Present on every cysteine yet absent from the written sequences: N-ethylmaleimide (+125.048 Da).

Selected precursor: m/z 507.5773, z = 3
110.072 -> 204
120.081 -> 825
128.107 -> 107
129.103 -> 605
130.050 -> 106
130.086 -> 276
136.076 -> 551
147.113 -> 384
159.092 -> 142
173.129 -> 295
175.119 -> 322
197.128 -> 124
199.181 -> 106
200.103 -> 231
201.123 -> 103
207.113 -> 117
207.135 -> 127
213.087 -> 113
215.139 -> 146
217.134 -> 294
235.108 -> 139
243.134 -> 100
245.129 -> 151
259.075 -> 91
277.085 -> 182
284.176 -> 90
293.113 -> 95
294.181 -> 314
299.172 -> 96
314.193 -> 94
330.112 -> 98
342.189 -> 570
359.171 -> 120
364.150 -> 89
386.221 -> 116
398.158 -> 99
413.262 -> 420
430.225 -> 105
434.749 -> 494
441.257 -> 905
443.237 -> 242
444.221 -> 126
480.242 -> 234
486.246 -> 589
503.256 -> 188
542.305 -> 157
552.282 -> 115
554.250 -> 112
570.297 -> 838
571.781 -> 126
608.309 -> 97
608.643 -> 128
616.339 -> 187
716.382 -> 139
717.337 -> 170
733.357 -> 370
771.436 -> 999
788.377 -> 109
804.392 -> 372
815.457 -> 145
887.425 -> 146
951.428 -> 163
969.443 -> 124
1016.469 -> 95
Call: RGQVEM(ox)AYEFFK 99%
Modifications: oxidation on M6
Mass error: -1.9 ppm
Matched intensity: 53%
Backbone bonds with an ion: 8 of 11
Taxon: Drosophila melanogaster
Measured neutral mass: 1519.710 Da
Order not shown by the fragments: R1-Q3, E9-F10
Annotation: b4 = 441.26, b5 = 570.30, imm. F = 120.08, y1-H2O = 129.10, precursor-CH4SO^3 = 486.25, b3 = 342.19, imm. Y = 136.08, a4 = 413.26, y1 = 147.11, y6 = 804.39, y5 = 733.36, y2 = 294.18, y1-NH3 = 130.09, b6 = 717.34, b8 = 951.43, a5 = 542.31, y7-CH4SO = 887.43, b6^2 = 359.17, y4-H2O = 552.28, b7 = 788.38, y8-CH4SO = 1016.47, a3 = 314.19, internal AYE = 364.15

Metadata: The sample was sourced from Drosophila melanogaster. Recorded for this sample: strain: S2R+; material: cells; genotype: control knockdown (lacZ dsRNA). Proteolysis was carried out with trypsin. MS2 spectra: HCD, acquired on Q Exactive Plus.